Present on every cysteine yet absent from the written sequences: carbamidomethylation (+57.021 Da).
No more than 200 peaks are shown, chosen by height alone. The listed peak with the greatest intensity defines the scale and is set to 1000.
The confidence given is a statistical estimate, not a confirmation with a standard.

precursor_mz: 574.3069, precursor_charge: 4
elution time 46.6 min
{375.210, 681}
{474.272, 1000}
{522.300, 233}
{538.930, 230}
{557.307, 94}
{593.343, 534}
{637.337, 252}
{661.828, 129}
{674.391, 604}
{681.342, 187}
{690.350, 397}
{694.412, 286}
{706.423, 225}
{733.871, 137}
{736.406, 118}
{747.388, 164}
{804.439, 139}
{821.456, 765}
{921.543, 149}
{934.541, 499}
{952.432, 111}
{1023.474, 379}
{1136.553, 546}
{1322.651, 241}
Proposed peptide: TDGLHIADEAIKDIQSLVAER
Confidence: 90%
Not ruled out: none
PTMs: none; Molecular formula: C98H164N28O35; Calculated mass: 2293.1914 Da; Precursor error: +3.1 ppm; Intensity explained: 44%
Fragment annotation: 474.27 (y4), 637.34 (b6), 674.39 (y6), 681.34 (b13-H2O++), 690.35 (b13++), 736.41 (y13++), 952.43 (b9), 1023.47 (b10), 1136.55 (b11)

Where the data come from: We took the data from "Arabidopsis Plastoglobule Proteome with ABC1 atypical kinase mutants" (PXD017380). The sample analysed here came from Arabidopsis thaliana. Sample conditions: strain: Col-0; time: 2.5 weeks growth; medium: soil, 16 hour photoperiod. Proteolysis: trypsin. Note that the instrument was Q Exactive.